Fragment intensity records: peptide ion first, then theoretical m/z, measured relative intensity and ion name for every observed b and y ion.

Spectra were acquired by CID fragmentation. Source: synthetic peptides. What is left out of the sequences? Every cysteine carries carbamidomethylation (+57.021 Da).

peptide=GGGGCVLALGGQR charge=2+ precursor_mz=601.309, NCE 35
175.12 : 2 "y1"
229.09 : 2 "b4"
303.18 : 3 "y2"
360.20 : 16 "y3"
389.12 : 7 "b5"
417.22 : 100 "y4"
487.27 : 4 "y9^2"
488.19 : 25 "b6"
515.78 : 2 "y10^2"
530.30 : 53 "y5"
544.29 : 5 "y11^2"
672.31 : 30 "b8"
714.43 : 67 "y7"
785.40 : 54 "b9"
813.49 : 22 "y8"
842.42 : 11 "b10"
899.44 : 2 "b11"
973.52 : 4 "y9"
1027.50 : 6 "b12"

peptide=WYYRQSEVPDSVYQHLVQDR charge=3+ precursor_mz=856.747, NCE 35
290.15 : 3 "y2"
315.68 : 2 "y5^2"
350.15 : 2 "b2"
384.21 : 18 "y6^2"
399.19 : 5 "b5^2"
418.20 : 15 "y3"
442.71 : 1 "b6^2"
448.24 : 4 "y7^2"
507.23 : 8 "b7^2"
513.21 : 3 "b3"
517.27 : 38 "y4"
529.77 : 21 "y8^2"
556.76 : 4 "b8^2"
579.31 : 4 "y9^2"
605.29 : 2 "b9^2"
622.82 : 62 "y10^2"
630.36 : 41 "y5"
662.80 : 2 "b10^2"
669.31 : 7 "b4"
680.34 : 6 "y11^2"
706.32 : 10 "b11^2"
728.86 : 59 "y12^2"
755.85 : 11 "b12^2"
767.42 : 68 "y6"
778.40 : 24 "y13^2"
797.37 : 3 "b5"
837.38 : 11 "b13^2"
842.92 : 3 "y14^2"
884.40 : 8 "b6"
886.43 : 6 "y15^2"
895.47 : 34 "y7"
901.41 : 5 "b14^2"
950.46 : 3 "y16^2"
969.94 : 15 "b15^2"
1013.45 : 44 "b7"
1026.48 : 37 "b16^2"
1028.51 : 6 "y17^2"
1058.54 : 75 "y8"
1076.02 : 23 "b17^2"
1110.05 : 4 "y18^2"
1112.52 : 100 "b8"
1140.05 : 8 "b18^2"
1157.61 : 5 "y9"
1191.58 : 4 "y19^2"
1197.56 : 20 "b19^2"
1209.57 : 1 "b9"
1244.64 : 4 "y10"
1324.60 : 54 "b10"
1359.67 : 6 "y11"
1411.63 : 4 "b11"
1456.72 : 16 "y12"
1510.70 : 16 "b12"
1673.76 : 4 "b13"
1801.82 : 4 "b14"

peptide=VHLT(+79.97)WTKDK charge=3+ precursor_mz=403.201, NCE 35
131.57 : 2 "y2^2"
147.11 : 26 "y1"
175.61 : 13 "b3^2"
195.62 : 3 "y3^2"
237.13 : 100 "b2"
246.14 : 13 "y4^2"
262.14 : 9 "y2"
266.12 : 5 "b4^2"
339.18 : 48 "y5^2"
350.22 : 21 "b3"
359.16 : 58 "b5^2"
390.23 : 10 "y3"
409.68 : 2 "b6^2"
429.69 : 8 "y6^2"
473.73 : 23 "b7^2"
486.23 : 92 "y7^2"
491.28 : 63 "y4"
531.23 : 98 "b4"
554.76 : 48 "y8^2"
677.36 : 11 "y5"
717.31 : 2 "b5"
818.36 : 2 "b6"

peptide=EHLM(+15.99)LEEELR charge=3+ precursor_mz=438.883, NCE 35
175.12 : 9 "y1"
264.12 : 6 "b4^2"
273.65 : 8 "y4^2"
288.20 : 11 "y2"
320.66 : 9 "b5^2"
338.17 : 6 "y5^2"
380.19 : 2 "b3"
385.18 : 55 "b6^2"
394.71 : 13 "y6^2"
417.25 : 30 "y3"
449.70 : 8 "b7^2"
514.22 : 8 "b8^2"
524.77 : 4 "y8^2"
527.23 : 21 "b4"
546.29 : 100 "y4"
570.77 : 4 "b9^2"
640.31 : 15 "b5"
675.33 : 9 "y5"
769.35 : 8 "b6"

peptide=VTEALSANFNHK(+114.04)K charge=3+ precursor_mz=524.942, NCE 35
201.12 : 7 "b2"
401.20 : 3 "b4"
451.24 : 2 "y6^2"
486.75 : 5 "y7^2"
514.29 : 2 "b5"
530.27 : 1 "y8^2"
586.81 : 10 "y9^2"
622.33 : 22 "y10^2"
686.85 : 100 "y11^2"
737.38 : 13 "y12^2"

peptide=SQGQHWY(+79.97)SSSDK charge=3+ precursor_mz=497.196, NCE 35
216.10 : 7 "b2"
476.68 : 5 "y7^2"
484.18 : 2 "b7^2"
523.24 : 3 "y5"
538.24 : 1 "b5"
545.21 : 5 "y8^2"
609.23 : 2 "y9^2"
637.75 : 100 "y10^2"
672.24 : 2 "b11^2"
766.27 : 2 "y6"

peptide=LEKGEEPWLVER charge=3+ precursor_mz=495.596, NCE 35
175.12 : 4 "y1"
202.12 : 3 "y3^2"
243.13 : 7 "b2"
258.66 : 13 "y4^2"
304.16 : 20 "y2"
343.67 : 8 "b6^2"
351.70 : 2 "y5^2"
371.23 : 2 "b3"
392.20 : 20 "b7^2"
400.23 : 94 "y6^2"
403.23 : 100 "y3"
428.25 : 2 "b4"
464.75 : 4 "y7^2"
485.24 : 85 "b8^2"
516.31 : 85 "y4"
541.78 : 54 "b9^2"
557.29 : 7 "b5"
591.31 : 9 "b10^2"
621.83 : 29 "y10^2"
655.83 : 4 "b11^2"
686.34 : 41 "b6"
702.39 : 12 "y5"
783.39 : 4 "b7"
799.45 : 8 "y6"
969.47 : 12 "b8"

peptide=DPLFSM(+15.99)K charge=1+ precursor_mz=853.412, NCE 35
381.18 : 3 "y3"
473.24 : 2 "b4"
528.25 : 5 "y4"
560.27 : 2 "b5"
641.33 : 4 "y5"
707.31 : 4 "b6"
738.39 : 100 "y6"